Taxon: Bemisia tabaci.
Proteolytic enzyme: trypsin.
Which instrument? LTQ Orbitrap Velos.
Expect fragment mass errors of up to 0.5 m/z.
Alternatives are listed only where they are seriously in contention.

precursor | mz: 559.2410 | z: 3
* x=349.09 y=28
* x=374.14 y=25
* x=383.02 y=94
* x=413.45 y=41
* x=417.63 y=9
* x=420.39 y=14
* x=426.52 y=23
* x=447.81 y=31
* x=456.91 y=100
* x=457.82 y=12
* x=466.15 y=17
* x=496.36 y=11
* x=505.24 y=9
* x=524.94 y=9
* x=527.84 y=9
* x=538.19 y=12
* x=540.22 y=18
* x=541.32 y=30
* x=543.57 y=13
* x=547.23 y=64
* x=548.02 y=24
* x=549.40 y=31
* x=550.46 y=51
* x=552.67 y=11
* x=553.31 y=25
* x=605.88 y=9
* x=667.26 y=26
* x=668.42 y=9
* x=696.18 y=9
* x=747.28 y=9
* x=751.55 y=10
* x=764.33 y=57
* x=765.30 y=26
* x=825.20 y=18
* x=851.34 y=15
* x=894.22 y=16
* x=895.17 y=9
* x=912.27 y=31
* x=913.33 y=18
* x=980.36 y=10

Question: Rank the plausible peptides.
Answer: HYHEEESPNSYQR, 99%

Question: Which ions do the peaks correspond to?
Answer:
m/z 466.15: y3
m/z 667.26: y5
m/z 764.33: y6
m/z 383.02: y6^2
m/z 851.34: y7
m/z 980.36: y8
m/z 696.18: b5
m/z 825.20: b6
m/z 413.45: b6^2
m/z 912.27: b7
m/z 456.91: b7^2
m/z 505.24: b8^2
m/z 605.88: b10^2
m/z 751.55: b12^2
m/z 747.28: y6-NH3
m/z 447.81: b7-H2O^2
m/z 496.36: b8-H2O^2
m/z 668.42: y5 M+1
m/z 765.30: y6 M+1
m/z 913.33: b7 M+1

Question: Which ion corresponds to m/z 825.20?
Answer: m/z 825.20 is identified as b6, representing the first 6 residues (HYHEEE), charge 1+.